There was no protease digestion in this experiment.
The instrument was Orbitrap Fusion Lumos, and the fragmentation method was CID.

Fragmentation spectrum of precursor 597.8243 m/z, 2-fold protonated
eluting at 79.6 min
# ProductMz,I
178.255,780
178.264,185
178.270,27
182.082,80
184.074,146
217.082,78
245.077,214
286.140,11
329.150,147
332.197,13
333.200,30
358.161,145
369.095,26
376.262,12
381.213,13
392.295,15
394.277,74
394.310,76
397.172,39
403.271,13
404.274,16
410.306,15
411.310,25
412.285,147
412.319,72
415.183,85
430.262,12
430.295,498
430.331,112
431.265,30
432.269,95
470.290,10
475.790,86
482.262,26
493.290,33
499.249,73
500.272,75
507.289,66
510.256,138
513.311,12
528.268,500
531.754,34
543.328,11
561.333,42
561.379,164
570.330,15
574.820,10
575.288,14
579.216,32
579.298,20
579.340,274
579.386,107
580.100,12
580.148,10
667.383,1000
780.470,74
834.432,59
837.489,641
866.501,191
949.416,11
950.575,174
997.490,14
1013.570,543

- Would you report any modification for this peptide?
  Modifications to report: none.

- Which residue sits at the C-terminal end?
  Y, tyrosine.

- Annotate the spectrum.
  182.082 (y1+ +Y) | 329.150 (y2+ +F) | 570.330 (y4+ +KI) | 667.383 (y5+ +P) | 780.470 (y6+ +L) | 837.489 (y7+ +G) | 950.575 (y8+ +I) | 475.790 (y8++) | 245.077 (b2+ +DE) | 358.161 (b3+ +I) | 415.183 (b4+ +G) | 528.268 (b5+ +L) | 866.501 (b8+ +PKI) | 1013.570 (b9+ +F) | 507.289 (b9++) | 397.172 (b4-H2O+) | 510.256 (b5-H2O+) | 217.082 (a2+) | 500.272 (a5+)

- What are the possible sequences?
  DEIGLPKIFY
P(correct): 99%